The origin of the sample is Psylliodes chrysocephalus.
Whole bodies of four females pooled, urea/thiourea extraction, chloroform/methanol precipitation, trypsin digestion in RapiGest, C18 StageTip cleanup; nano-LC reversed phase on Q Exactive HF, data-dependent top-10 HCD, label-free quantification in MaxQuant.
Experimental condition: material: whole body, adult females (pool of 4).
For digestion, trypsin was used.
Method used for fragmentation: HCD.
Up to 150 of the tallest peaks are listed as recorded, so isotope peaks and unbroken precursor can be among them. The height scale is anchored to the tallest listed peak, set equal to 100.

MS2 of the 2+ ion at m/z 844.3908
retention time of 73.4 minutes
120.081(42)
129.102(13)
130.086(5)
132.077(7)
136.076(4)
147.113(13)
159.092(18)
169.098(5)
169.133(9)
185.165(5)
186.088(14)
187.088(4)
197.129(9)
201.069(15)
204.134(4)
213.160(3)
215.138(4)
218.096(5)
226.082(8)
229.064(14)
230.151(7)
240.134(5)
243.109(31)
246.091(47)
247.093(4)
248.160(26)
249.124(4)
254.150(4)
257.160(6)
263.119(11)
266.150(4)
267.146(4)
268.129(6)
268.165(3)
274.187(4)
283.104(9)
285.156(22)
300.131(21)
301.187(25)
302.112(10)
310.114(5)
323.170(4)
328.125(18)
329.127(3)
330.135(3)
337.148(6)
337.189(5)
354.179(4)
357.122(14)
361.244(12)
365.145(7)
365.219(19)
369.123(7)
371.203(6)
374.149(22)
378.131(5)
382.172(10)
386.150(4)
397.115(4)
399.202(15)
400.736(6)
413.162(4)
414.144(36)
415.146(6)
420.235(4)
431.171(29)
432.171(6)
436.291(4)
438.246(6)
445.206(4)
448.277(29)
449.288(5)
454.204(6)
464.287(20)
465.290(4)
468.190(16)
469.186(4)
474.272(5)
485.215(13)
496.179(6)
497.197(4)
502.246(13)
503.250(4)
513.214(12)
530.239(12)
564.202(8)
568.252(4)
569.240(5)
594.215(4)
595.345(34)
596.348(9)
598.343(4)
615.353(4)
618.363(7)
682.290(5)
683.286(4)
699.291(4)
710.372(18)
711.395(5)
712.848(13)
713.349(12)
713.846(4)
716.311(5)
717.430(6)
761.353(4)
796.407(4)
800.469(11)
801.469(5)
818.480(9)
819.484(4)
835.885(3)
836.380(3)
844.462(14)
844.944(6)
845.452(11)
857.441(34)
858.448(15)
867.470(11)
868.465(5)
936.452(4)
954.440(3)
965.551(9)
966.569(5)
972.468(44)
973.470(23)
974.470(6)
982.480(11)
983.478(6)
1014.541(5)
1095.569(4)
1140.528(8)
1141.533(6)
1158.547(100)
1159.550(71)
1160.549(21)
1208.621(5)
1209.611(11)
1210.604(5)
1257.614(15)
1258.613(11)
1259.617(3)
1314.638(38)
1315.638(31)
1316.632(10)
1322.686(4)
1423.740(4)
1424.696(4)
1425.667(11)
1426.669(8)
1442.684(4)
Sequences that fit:
1) MNQGVWDFDFSLTK, probability 99%
Modified residues: none
Calculated mass: 1686.7712 Da
Source protein: NADH dehydrogenase [ubiquinone] 1 alpha subcomplex subunit 11 (PSYICH_LOCUS10829, A0A9P0D1J9)
Location: 145-158
Organism: Psylliodes chrysocephalus
Annotation: 1158.547 -> y9 | 1159.550 -> y9 13C | 246.091 -> b2 | 972.468 -> y8 | 120.081 -> immonium F | 1314.638 -> y11 | 414.144 -> b4-NH3 | 595.345 -> y5 | 857.441 -> y7 | 243.109 -> int NQ | 1315.638 -> y11 13C | 431.171 -> b4 | 448.277 -> y4 | 248.160 -> y2 | 973.470 -> y8 13C | 285.156 -> int QGV | 374.149 -> b3 | 300.131 -> int NQG | 1160.549 -> y9 13C2 | 159.092 -> immonium W | 710.372 -> y6 | 1257.614 -> y10 | 399.202 -> int NQGV | 858.448 -> y7 13C | 357.122 -> b3-NH3 | 186.088 -> int QG | 229.064 -> b2-NH3 | 502.246 -> a5 | 129.102 -> y1-H2O | 712.848 -> y12-H2O²⁺ | 147.113 -> y1 | 713.349 -> y12-H2O²⁺ 13C | 361.244 -> y3 | 530.239 -> b5 | 513.214 -> b5-NH3 | 1258.613 -> y10 13C | 1425.667 -> y12-NH3 | 302.112 -> int WD | 1316.632 -> y11 13C2 | 596.348 -> y5 13C | 197.129 -> int LT-H2O | 1426.669 -> y12-NH3 13C | 1140.528 -> y9-H2O | 230.151 -> y2-H2O | 974.470 -> y8 13C2 | 432.171 -> b4 13C | 415.146 -> b4-NH3 13C | 1141.533 -> y9-H2O 13C | 130.086 -> y1-NH3 | 218.096 -> a2 | 378.131 -> int DFD | 503.250 -> a5 13C | 215.138 -> int LT | 413.162 -> b4-H2O | 699.291 -> b6-NH3 | 1424.696 -> y12-H2O | 247.093 -> b2 13C | 713.846 -> y12-H2O²⁺ 13C2 | 1442.684 -> y12 | 836.380 -> p-NH3²⁺ 13C | 1259.617 -> y10 13C2 | 835.885 -> p-NH3²⁺